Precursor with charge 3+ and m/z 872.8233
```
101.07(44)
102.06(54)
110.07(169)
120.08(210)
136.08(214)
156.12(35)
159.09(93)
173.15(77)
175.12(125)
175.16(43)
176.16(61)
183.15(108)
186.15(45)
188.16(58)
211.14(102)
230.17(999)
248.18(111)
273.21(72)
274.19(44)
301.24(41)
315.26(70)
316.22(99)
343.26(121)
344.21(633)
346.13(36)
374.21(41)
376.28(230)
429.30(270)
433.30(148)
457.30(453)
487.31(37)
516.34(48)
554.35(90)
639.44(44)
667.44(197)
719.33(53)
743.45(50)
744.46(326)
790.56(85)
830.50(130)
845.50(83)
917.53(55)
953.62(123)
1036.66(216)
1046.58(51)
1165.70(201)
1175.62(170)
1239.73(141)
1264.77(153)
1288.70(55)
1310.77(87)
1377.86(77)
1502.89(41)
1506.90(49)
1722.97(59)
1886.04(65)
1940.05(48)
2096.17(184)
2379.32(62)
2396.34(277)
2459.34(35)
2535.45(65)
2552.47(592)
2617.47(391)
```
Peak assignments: 376.28 y1 +K[TMT6plex] | 433.30 y2 +G | 790.56 y3 +K[TMT6plex] | 953.62 y4 +Y | 344.21 b1 +[TMT6plex]-N | 457.30 b2 +L | 554.35 b3 +P | 667.44 b4 +I | 830.50 b5 +Y | 917.53 b6 +S | 1046.58 b7 +E | 1175.62 b8 +E | 1288.70 b9 +I | 1036.66 y5-CH4SO | 1165.70 y6-CH4SO | 1264.77 y7-CH4SO | 1310.77 y7-H2O | 1377.86 y8-CH4SO | 1506.90 y9-CH4SO | 1722.97 y11-CH4SO | 1886.04 y12-CH4SO | 2096.17 y14-CH4SO | 316.22 a1 | 429.30 a2 | 639.44 a4 | 346.13 int. SEE | 374.21 int. PIY | 719.33 int. PIYSEE | 102.06 imm E | 136.08 imm Y | 230.17 whole tag
Peptide matches:
1) [TMT6plex]-NLPIYSEEIVEM[Oxidation]YK[TMT6plex]GK[TMT6plex] [0.99]
Calculated monoisotopic mass: 2615.4489 Da
Precursor mass error: -0.3 ppm
Matched intensity: 58%
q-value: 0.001
Observed mass: 2615.448 Da
Stretches of unproven order: V10-M12

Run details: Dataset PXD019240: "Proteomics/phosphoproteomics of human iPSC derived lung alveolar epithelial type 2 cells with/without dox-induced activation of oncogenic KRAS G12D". Taxonomy: Homo sapiens. Sample details: strain: iPSC line with NKX2-1 GFP and SFTPC tdTomato reporters; material: iPSC-derived alveolar epithelial type 2 cells; genotype: doxycycline-inducible KRAS G12D in AAVS1; extract: whole proteome; tmt mix: doxycycline vs vehicle. Digestion of the proteins employed trypsin. The instrument was Q Exactive HF-X. These are deconvoluted peaks, so an ion of higher charge, the precursor included, can appear at its 1+ m/z.